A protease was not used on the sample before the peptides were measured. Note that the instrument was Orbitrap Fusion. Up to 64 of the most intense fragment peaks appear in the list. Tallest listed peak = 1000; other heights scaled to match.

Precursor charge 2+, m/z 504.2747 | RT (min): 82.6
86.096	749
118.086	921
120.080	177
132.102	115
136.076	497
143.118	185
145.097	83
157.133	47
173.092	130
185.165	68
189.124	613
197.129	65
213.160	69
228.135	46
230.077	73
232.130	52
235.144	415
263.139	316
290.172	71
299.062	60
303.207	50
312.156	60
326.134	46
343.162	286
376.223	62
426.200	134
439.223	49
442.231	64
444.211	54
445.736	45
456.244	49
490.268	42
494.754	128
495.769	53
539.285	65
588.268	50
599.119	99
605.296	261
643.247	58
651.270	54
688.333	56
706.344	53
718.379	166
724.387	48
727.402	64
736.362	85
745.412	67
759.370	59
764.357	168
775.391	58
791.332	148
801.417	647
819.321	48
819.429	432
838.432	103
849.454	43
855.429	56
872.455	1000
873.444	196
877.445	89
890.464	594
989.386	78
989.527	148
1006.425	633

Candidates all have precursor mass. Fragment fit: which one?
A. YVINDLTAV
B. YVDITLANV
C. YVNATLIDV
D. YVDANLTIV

Answer: A
Matched b and y ion counts: 11 for A, 5 for B, 4 for C and 4 for D.

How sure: 0.99
What each peak is:
- b8-H2O, 872.455
- y1, 118.086
- imm(L/I), 86.096
- b7-H2O, 801.417
- y2, 189.124
- b8, 890.464
- imm(Y), 136.076
- b7, 819.429
- a2, 235.144
- b2, 263.139
- int(IND), 343.162
- b5, 605.296
- b8-NH3, 873.444
- b6, 718.379
- int(TA), 173.092
- int(TA-CO), 145.097
- int(ND), 230.077
- y3, 290.172
- int(VI), 213.160
- int(VI-CO), 185.165
- y7, 745.412
- int(VIND), 442.231
- y7-H2O, 727.402
- b3, 376.223
- int(NDLT), 444.211
- b5-NH3, 588.268
- int(INDL), 456.244
- int(IN), 228.135
- b4, 490.268